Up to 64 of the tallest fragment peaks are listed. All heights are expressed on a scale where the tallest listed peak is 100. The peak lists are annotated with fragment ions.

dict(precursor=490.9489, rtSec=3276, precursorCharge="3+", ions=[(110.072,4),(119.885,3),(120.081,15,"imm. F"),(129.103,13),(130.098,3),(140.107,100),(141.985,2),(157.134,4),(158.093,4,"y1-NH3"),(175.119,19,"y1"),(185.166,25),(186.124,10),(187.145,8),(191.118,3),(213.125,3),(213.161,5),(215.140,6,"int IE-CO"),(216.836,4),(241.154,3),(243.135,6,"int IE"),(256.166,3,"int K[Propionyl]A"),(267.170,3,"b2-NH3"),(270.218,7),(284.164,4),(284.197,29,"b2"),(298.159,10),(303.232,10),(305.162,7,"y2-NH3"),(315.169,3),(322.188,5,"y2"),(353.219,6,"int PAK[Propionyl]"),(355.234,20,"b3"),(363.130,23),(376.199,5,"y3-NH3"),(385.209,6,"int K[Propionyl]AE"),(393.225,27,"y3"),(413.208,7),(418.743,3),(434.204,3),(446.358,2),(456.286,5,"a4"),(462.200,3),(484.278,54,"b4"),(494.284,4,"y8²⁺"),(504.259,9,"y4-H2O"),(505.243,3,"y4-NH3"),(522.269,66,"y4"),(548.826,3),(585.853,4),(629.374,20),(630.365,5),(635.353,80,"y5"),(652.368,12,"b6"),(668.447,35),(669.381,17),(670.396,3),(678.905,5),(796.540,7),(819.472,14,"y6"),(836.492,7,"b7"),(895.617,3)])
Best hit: VK[Propionyl]AEPAK[Propionyl]IEAFR, probability 85%
Formula: C68H111N17O19
Calculated mass: 1469.8242 Da
Matched intensity: 53%
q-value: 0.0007
From protein: Phosphoglycerate kinase 1 (PGK1, P00558)
Measured neutral mass: 1469.825 Da
Order not shown by the fragments: V1-K2, P5-A6

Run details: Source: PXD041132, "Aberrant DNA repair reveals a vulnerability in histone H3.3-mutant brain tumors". Taxonomy: Homo sapiens. The study asks how pediatric glioma histone H3.3 mutations (K27M, G34R, G34V) affect histone modifications alongside aberrant DNA repair. U2OS cells expressing SNAP-tagged wild-type or mutant H3.3 were extracted, and histone bands were profiled for post-translational modifications by label-free LC-MS/MS, with solvent blanks included. The sample: strain: U2OS; material: cells (histone gel bands from total extract). The protein sample was treated with trypsin for digestion. MS2 spectra: HCD, acquired on Q Exactive HF.